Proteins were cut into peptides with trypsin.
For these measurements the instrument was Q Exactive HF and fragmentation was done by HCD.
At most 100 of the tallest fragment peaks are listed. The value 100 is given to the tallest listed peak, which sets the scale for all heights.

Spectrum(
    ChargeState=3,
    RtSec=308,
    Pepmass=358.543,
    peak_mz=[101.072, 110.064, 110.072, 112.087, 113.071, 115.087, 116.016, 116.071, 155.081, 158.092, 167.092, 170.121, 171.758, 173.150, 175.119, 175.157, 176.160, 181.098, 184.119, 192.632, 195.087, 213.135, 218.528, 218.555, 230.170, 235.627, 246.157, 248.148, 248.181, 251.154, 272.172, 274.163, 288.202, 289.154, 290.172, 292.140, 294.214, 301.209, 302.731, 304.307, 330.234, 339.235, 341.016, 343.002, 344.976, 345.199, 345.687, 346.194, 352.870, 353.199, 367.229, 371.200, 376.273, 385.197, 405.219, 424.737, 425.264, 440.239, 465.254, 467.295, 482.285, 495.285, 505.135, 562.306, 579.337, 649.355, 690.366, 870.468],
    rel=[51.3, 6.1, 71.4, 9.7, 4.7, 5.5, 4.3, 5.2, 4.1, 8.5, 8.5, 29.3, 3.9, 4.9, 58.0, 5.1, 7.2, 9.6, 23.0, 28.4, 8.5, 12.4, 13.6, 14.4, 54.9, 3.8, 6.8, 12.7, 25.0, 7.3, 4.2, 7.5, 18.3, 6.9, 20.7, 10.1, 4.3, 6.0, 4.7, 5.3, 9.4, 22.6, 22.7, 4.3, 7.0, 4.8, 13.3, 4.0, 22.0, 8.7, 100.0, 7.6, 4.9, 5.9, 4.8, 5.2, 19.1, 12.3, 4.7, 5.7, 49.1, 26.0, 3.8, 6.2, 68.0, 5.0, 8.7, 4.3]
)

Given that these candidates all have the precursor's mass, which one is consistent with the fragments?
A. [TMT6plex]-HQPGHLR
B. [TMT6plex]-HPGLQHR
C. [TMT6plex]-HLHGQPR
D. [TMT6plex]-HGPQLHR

Answer: A

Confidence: 99%
Explained peaks: 175.12 y1, 288.20 y2, 425.26 y3, 213.14 y3(2+), 482.29 y4, 579.34 y5, 290.17 y5(2+), 367.23 b1, 184.12 b1(2+), 495.29 b2, 248.15 b2(2+), 158.09 y1-NH3, 465.25 y4-NH3, 562.31 y5-NH3, 690.37 y6-NH3, 345.69 y6-NH3(2+), 385.20 b5-NH3(2+), 339.24 a1, 467.30 a2, 352.87 p-NH3(3+), 155.08 PG internal, 167.09 GH-CO internal, 195.09 GH internal, 292.14 PGH internal, 101.07 Q immonium, 110.07 H immonium, 112.09 R-NH3 immonium, 230.17 whole tag